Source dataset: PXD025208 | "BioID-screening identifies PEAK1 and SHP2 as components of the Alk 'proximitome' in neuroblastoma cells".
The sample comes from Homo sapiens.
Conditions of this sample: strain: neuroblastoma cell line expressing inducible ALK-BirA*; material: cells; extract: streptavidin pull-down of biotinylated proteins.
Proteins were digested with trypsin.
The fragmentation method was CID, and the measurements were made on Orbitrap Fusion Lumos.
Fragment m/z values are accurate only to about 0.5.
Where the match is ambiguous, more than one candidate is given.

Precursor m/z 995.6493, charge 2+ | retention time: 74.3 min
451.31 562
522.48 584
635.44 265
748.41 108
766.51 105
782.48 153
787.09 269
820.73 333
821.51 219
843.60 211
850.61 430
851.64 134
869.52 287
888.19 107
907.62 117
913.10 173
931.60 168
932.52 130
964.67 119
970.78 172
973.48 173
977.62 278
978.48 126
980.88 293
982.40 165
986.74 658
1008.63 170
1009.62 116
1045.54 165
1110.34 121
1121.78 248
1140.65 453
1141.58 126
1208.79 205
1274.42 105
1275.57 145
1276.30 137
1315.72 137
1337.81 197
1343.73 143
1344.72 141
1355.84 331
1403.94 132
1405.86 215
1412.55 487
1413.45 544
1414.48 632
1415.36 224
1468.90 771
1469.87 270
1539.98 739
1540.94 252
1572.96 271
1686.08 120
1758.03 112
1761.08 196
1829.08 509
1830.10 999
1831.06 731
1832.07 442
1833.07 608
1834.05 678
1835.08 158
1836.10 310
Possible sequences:
  [TMTpro]-LK[TMTpro]GTLSFIAK[TMTpro]	near certain
Modified residues: a TMTpro tag on the N-terminus, a TMTpro tag on K2 and a TMTpro tag on K10
Formula: C75[13C]21H163N15[15N]6O22
Calculated mass: 1989.2808 Da
Explained intensity: 41%
Bond coverage: 9 of 9
Protein: AP-3 complex subunit delta-1 (AP3D1, O14617)
Protein positions: 1017-1026
Protein's organism: Homo sapiens
Residues the ladder does not order: none
Identified fragments: 451.31 = y1, 522.48 = y2, 635.44 = y3, 782.48 = y4, 787.09 = y9²⁺, 850.61 = b2, 851.64 = b2 M+1, 869.52 = y5, 907.62 = b3, 964.67 = y6-H2O, 986.74 = precursor-H2O²⁺, 1008.63 = b4, 1009.62 = b4 M+1, 1121.78 = b5, 1140.65 = y8, 1141.58 = y8 M+1, 1208.79 = b6, 1337.81 = b7-H2O, 1355.84 = b7, 1468.90 = b8, 1469.87 = b8 M+1, 1539.98 = b9, 1540.94 = b9 M+1, 1572.96 = y9